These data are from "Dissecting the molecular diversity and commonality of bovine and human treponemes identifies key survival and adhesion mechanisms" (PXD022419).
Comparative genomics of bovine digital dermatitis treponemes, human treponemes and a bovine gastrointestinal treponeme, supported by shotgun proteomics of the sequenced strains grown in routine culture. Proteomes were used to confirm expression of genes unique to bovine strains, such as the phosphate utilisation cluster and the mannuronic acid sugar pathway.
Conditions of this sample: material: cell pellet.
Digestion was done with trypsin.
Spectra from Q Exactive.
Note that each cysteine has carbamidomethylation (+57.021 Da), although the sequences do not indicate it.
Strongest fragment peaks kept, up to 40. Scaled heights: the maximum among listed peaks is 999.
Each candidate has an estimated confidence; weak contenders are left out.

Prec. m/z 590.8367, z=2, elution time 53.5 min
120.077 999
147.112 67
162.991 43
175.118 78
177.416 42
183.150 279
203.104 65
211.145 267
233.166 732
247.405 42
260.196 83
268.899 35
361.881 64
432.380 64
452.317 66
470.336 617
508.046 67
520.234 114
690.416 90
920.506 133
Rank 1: FITEGYPILK
Posterior probability: 99%
Could also be: none
Modifications: none; Elemental formula: C58H89N11O15; Calculated monoisotopic mass: 1179.6540 Da; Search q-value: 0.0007; Protein match: Flagellar filament outer layer protein FlaA (HMPREF9195_00014, A0AA87NNU0); Position in protein: 55-64
Matched peaks:
147.112	y1+
183.150	PI-CO internal
211.145	PI internal
233.166	a2+
260.196	y2+
470.336	y4+
690.416	y6+
920.506	y8+